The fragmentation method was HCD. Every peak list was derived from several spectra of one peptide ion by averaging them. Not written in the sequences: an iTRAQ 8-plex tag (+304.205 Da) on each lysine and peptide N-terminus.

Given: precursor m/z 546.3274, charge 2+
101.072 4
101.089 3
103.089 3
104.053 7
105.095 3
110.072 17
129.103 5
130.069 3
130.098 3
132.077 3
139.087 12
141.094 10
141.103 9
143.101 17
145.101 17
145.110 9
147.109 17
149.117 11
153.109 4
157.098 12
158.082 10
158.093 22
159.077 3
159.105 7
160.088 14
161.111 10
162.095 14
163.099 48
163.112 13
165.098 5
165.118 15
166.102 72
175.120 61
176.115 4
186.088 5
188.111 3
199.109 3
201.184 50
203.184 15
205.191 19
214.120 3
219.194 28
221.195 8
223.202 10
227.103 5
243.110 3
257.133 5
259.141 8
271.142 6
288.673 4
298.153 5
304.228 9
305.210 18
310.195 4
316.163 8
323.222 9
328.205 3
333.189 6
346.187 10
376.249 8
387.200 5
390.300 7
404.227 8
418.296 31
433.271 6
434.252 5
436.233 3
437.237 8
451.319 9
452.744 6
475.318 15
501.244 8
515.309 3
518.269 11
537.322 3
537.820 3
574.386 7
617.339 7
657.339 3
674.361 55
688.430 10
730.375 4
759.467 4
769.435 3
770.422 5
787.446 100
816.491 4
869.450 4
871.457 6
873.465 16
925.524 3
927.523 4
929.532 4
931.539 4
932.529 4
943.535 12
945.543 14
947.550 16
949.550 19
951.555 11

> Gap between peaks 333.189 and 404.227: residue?
The gap amounts to 71.038; the matching residue is alanine (A) at residue mass 71.037.

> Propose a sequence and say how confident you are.
LGVNAGTR - high

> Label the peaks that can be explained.
158.093,y1-NH3
175.120,y1
243.110,int(NAG)
259.141,y2-NH3
271.142,int(GVN)
305.210,tag ion
316.163,y3-NH3
333.189,y3
387.200,y4-NH3
390.300,a1
404.227,y4
418.296,b1
475.318,b2
501.244,y5-NH3
518.269,y5
537.322,precursor-H2O++
537.820,precursor-NH3++
574.386,b3
617.339,y6
657.339,y7-NH3
674.361,y7
688.430,b4
759.467,b5
816.491,b6

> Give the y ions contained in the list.
y1, y3, y4, y5, y6 and y7.

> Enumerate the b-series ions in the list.
b1, b2, b3, b4, b5 and b6.

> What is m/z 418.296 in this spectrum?
The m/z 418.296 peak is b1, meaning the first residue (L), charge 1+.

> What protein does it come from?
NADH-quinone oxidoreductase subunit G (nuoG, P33602), residues 850 to 857.